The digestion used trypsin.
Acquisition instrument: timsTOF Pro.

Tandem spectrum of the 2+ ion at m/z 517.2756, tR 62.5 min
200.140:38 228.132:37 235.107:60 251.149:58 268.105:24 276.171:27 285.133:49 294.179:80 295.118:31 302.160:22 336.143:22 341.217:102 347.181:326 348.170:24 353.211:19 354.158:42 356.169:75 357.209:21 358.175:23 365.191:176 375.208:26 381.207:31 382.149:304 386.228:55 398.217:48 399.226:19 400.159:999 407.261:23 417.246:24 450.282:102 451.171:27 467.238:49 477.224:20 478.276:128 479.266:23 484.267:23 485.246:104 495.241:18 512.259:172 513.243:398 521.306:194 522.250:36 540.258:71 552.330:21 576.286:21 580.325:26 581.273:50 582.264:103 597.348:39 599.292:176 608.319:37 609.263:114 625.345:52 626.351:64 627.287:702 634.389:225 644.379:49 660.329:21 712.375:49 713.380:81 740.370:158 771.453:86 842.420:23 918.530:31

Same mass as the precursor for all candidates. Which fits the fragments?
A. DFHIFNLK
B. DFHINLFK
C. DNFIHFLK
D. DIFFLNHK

The answer is B, DFHINLFK.

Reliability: very high
Fragment matches: 294.18 y2+ | 407.26 y3+ | 521.31 y4+ | 634.39 y5+ | 771.45 y6+ | 386.23 y6++ | 400.16 b3+ | 513.24 b4+ | 627.29 b5+ | 740.37 b6+ | 276.17 y2-H2O+ | 382.15 b3-H2O+ | 235.11 a2+ | 485.25 a4+ | 599.29 a5+ | 712.38 a6+ | 200.14 int. IN-CO | 228.13 int. IN | 251.15 int. HI | 285.13 int. FH | 341.22 int. INL | 365.19 int. HIN | 398.22 int. FHI | 478.28 int. HINL | 512.26 int. FHIN